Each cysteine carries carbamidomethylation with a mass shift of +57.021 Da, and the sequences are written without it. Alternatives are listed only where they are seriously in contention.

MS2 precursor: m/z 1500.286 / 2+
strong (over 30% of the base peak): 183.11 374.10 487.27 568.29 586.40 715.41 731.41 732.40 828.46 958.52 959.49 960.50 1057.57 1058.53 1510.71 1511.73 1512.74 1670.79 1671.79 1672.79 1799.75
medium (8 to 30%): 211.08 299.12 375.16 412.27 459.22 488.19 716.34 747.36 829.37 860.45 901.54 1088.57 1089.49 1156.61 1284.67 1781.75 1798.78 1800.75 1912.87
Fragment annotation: [(299.12, "y(2)"), (374.10, "b(3)"), (375.16, "b(3) isotope"), (412.27, "y(3)"), (568.29, "y(5)"), (731.41, "y(6)"), (732.40, "y(6) isotope"), (747.36, "b(6)"), (860.45, "b(7)"), (901.54, "y(8)"), (958.52, "y(9)"), (959.49, "b(8)"), (960.50, "b(8) isotope"), (1057.57, "y(10)"), (1058.53, "y(10) isotope"), (1088.57, "b(9)"), (1156.61, "y(11)"), (1284.67, "y(12)"), (1510.71, "y(14)"), (1511.73, "y(14) isotope"), (1670.79, "y(15)"), (1781.75, "y(16)-NH3"), (1798.78, "y(16)")]
Candidates: {"LMEPIYLVEIQCPEQVVGGIYGVLNR[+10.0083]": "almost certain, 99%"}
Elemental formula: C129[13C]6H217N29[15N]4O39S2; Calculated mass: 2998.5536 Da; Share of listed intensity explained: 62%; Protein match: Elongation factor 2 (EEF2, P13639); Residues: 740-765; Taxon: Homo sapiens; Observed mass: 2998.557 Da; Order not shown by the fragments: L1-E3, P4-Y6, P13-E14, G19-I20, G22-V23, N25-R26

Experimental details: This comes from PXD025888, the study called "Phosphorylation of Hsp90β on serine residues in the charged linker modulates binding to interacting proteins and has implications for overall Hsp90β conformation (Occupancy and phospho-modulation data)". The origin of the sample is Homo sapiens. The instrument in this experiment was Orbitrap Fusion. Fragment tolerance: 0.5 m/z.